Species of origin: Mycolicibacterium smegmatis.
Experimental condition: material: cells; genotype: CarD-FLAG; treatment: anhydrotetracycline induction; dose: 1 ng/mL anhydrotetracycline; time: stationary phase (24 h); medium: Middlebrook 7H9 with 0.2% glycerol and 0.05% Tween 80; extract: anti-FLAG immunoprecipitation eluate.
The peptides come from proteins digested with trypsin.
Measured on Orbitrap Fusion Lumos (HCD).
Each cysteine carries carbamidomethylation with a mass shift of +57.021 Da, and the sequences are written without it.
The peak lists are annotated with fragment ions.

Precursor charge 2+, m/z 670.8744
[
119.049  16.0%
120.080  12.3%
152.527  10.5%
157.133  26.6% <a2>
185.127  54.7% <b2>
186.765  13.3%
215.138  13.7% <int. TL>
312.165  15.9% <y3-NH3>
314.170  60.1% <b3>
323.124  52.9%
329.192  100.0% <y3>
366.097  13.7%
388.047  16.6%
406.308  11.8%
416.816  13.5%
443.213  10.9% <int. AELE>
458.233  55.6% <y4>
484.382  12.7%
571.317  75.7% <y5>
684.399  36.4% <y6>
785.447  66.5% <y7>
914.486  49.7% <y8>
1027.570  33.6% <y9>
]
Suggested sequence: IAELETLLEPGR
Posterior probability: 0.99
Formula: C59H101N15O20 | Error: -0.4 ppm | Matched intensity: 78% | Bonds covered: 8 of 11 | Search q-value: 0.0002 | Organism: Mycolicibacterium smegmatis | Observed mass: 1339.734 Da | Residues the ladder does not order: I1-A2, P10-R12